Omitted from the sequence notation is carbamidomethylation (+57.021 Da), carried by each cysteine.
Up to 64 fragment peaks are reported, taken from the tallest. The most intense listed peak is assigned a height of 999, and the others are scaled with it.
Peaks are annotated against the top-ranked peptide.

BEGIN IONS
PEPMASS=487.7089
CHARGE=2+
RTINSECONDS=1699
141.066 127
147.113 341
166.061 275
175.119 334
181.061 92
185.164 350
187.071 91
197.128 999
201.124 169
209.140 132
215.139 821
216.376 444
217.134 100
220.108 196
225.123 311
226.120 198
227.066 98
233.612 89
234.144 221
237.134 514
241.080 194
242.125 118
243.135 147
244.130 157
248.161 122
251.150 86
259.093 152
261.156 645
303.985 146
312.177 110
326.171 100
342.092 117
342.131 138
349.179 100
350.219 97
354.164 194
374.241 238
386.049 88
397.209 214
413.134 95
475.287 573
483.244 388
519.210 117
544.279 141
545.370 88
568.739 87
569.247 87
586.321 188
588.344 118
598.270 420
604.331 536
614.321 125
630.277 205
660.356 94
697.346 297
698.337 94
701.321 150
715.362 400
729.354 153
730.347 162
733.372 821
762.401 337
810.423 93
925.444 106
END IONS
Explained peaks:
147.113 y1
227.066 b2-H2O
234.144 y2
342.092 b3-H2O
397.209 y3
413.134 b4-H2O
544.279 y4
730.347 y6
First choice: EDDAFYSK - 0.90
Share of listed intensity explained: 9%; Cleavages seen: 5 of 7; Protein's organism: Bos taurus; Precursor neutral mass: 973.403 Da; Residues whose order the peaks leave open: E1-D2, D3-A4
Apparently also in the isolation window: VHLENM[Oxidation]GSHDIVDGNHR, charge 4, m/z 487.23; its peaks: y1 175.119, b2 237.134, y2 312.177, b3 350.219, y4 483.244, y5 598.270, y7 810.423

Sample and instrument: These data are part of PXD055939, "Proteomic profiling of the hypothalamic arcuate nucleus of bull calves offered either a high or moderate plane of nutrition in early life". The biological source of the sample is Bos taurus. Cleaved with trypsin. Measured on Q Exactive HF (HCD).